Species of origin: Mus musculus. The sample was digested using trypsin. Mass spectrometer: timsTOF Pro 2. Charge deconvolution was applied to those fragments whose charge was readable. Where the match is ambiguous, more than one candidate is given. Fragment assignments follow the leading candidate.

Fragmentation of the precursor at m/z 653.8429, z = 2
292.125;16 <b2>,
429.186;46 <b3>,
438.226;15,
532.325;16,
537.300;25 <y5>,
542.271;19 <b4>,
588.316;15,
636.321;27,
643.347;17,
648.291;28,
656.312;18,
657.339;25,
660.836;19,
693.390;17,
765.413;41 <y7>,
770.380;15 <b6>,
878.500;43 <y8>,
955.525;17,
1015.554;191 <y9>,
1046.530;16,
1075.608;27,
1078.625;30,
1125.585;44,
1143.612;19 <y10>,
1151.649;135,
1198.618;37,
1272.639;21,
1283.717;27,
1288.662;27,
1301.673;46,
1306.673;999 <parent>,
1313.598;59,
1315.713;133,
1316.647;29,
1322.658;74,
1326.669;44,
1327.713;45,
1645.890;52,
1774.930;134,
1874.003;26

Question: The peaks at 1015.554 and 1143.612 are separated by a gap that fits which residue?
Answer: The gap comes to 128.058. The residue that fits is glutamine (Q), residue mass 128.059.

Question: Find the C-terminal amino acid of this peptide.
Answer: Lysine, K.

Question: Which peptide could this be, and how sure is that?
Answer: YQHLIDVGFSK
Confidence: confident, 99%

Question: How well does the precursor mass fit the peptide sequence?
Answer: Theoretical m/z 653.8431; mass error -0.4 ppm.

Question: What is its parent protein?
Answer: Cell division cycle protein 23 homolog (Cdc23, Q8BGZ4), residues 251 to 261.